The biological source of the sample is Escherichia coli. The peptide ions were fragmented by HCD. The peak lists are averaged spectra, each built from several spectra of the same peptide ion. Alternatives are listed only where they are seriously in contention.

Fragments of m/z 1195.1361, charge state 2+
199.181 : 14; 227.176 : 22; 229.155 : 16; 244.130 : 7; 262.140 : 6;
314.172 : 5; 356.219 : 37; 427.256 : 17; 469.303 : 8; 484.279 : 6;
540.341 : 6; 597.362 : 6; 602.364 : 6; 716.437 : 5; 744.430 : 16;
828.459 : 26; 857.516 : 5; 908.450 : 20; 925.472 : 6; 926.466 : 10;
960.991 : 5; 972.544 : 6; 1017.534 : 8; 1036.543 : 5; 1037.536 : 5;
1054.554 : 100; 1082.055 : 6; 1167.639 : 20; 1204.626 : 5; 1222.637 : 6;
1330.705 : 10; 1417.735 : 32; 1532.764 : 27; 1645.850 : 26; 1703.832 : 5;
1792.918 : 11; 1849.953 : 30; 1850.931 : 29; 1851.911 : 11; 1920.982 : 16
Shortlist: {"ILELAGFLDSYIPEPERAIDK": "secure, 99%"}
Intensity explained: 91%
Order not fixed by the main ion series: P13-E14, P15-E16, R17-I19, D20-K21
Fragment matches: a2 (199.181); b2 (227.176); y2-H2O (244.130); y2 (262.140); int. ELA (314.172); b3 (356.219); int. LELA (427.256); b4 (469.303); b5 (540.341); b6 (597.362); y5 (602.364); a7 (716.437); b7 (744.430); y7 (828.459); b8 (857.516); y16²⁺ (925.472); y17²⁺ (960.991); b9 (972.544); y18²⁺ (1017.534); y9-H2O (1036.543); y9-NH3 (1037.536); y9 (1054.554); y19²⁺ (1082.055); y10 (1167.639); b11-H2O (1204.626); b11 (1222.637); y11 (1330.705); y12 (1417.735); y13 (1532.764); y14 (1645.850); y15 (1792.918); y16 (1849.953); y16 isotope (1850.931); y16 2nd isotope (1851.911); y17 (1920.982)